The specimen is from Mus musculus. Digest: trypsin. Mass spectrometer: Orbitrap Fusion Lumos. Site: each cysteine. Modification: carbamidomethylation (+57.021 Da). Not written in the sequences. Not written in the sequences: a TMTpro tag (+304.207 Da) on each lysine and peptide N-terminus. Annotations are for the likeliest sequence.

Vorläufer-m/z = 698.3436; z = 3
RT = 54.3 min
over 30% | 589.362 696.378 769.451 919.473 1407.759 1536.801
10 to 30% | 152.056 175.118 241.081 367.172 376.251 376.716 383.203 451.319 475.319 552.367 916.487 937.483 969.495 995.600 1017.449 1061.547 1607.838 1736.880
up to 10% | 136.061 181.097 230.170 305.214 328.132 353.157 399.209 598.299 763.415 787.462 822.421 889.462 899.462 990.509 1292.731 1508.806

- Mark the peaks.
  y1 175.118
y3 399.209
y6 696.378
y9 1017.449
b1 376.251
b2 475.319
b3 589.362
b5 787.462
y7-H3PO4(2+) 383.203
y8-H3PO4 822.421
y9-H3PO4 919.473
y10-H3PO4 990.509
y11-H3PO4 1061.547
b5-H2O 769.451
b6-H2O 916.487
cleaved tag 305.214

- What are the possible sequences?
  AVNPTM[+15.9949]AAPGS[+79.9663]PSLSHR
Confidence: 99%

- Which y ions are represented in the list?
  y1, y3, y6 and y9.